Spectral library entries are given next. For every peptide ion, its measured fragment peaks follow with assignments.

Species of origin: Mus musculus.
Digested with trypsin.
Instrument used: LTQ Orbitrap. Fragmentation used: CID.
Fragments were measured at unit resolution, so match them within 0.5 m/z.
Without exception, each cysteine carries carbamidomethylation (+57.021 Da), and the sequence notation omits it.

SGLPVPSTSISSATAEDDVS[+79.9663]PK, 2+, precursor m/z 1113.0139
454.2:9.4 b5;
625.2:8.9 y5;
739.6:6.5;
740.3:7.9 y6;
837.9:10.2 y16++;
877.3:27.4 y17-H2O++;
886.6:76.5 y17++;
921.1:9.4;
935.3:8.4 y19-H3PO4++;
936.0:23.5 y18++;
939.5:12.2 b10;
940.4:7.9;
975.3:13.5 y19-H2O++;
976.0:14.7;
984.6:100.0 y19++;
1014.4:6.7 y10-H3PO4;
1041.2:8.1 y9;
1042.5:11.9;
1048.3:5.8;
1064.2:83.9 parent-H3PO4++;
1081.0:8.1;
1094.7:20.0;
1095.6:17.1;
1196.8:5.7;
1199.5:10.2 y11;
1268.4:11.6 y12-H2O;
1286.4:21.1 y12;
1287.5:22.7;
1356.5:6.3 b15;
1399.3:7.6;
1400.4:6.2;
1485.7:7.1 b16;
1486.3:9.3 y14;
1673.5:7.8 y17-H3PO4;
1674.5:6.3;
1753.6:8.9 y17-H2O;
1754.6:6.2 y17-H2O 13C;
1771.5:94.2 y17;
1772.4:54.6 y17 13C;
1773.5:7.3
Est. probability: 99%